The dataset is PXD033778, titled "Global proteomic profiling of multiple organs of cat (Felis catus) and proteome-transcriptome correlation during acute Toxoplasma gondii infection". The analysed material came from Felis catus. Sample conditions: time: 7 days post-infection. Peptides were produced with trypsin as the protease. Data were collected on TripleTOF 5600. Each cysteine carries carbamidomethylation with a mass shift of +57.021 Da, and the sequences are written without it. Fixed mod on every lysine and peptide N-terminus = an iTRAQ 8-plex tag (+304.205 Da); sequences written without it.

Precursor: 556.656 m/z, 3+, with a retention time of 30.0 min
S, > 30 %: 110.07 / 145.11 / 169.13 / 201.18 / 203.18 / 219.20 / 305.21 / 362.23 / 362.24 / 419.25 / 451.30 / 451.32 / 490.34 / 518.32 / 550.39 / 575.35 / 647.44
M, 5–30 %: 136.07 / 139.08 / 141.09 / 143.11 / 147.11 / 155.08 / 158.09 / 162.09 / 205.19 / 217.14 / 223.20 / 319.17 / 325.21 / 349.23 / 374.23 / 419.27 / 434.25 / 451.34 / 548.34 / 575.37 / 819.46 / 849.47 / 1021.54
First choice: GGVGPFSDPVK
Confidence: 0.99
Modifications: only the fixed ones
Bond coverage: 8 of 10
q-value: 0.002
Protein's organism: Felis catus
Order taken from the database: P5-F6, S7-D8
Identified fragments: tag ion = 305.21 | b1 = 362.23 | b2 = 419.25 | y1 = 451.32 | a3 = 490.34 | b3 = 518.32 | y2 = 550.39 | b4 = 575.35 | y3 = 647.44 | b6 = 819.46 | b8 = 1021.54